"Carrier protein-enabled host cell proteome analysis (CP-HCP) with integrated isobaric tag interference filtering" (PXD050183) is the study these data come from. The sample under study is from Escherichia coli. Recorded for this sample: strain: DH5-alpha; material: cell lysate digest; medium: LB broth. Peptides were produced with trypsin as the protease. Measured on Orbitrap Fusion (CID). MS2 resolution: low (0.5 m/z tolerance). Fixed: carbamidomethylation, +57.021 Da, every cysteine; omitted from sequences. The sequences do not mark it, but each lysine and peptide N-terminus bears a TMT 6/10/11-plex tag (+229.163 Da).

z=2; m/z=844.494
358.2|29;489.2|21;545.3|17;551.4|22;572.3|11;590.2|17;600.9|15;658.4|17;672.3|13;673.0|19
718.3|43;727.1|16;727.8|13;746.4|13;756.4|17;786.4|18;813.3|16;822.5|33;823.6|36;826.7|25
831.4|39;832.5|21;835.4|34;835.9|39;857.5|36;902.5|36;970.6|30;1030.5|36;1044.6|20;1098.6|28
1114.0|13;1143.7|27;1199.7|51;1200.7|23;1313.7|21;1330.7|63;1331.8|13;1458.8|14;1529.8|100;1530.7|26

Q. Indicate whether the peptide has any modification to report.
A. No, there is none to report.

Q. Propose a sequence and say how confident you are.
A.
1. QMTQLAQLGLLSR, probability 99%

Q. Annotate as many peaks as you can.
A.
- y5, 545.3
- y6 +L, 658.4
- y7 +Q, 786.4
- y8 +A, 857.5
- y9 +L, 970.6
- y10 +Q, 1098.6
- y11 +T, 1199.7
- y12 +M, 1330.7
- b1 +Q, 358.2
- b2 +M, 489.2
- b3 +T, 590.2
- b4 +Q, 718.3
- b5 +L, 831.4
- b6 +A, 902.5
- b7 +Q, 1030.5
- b8 +L, 1143.7
- b10 +GL, 1313.7
- b3-H2O, 572.3
- b5-H2O, 813.3
- p-H2O^2+, 835.4
- b5 isotope, 832.5
- y12 isotope, 1331.8

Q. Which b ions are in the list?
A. b1, b2, b3, b4, b5, b6, b7, b8 and b10.

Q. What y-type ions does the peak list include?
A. y5, y6, y7, y8, y9, y10, y11 and y12.

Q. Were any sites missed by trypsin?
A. None.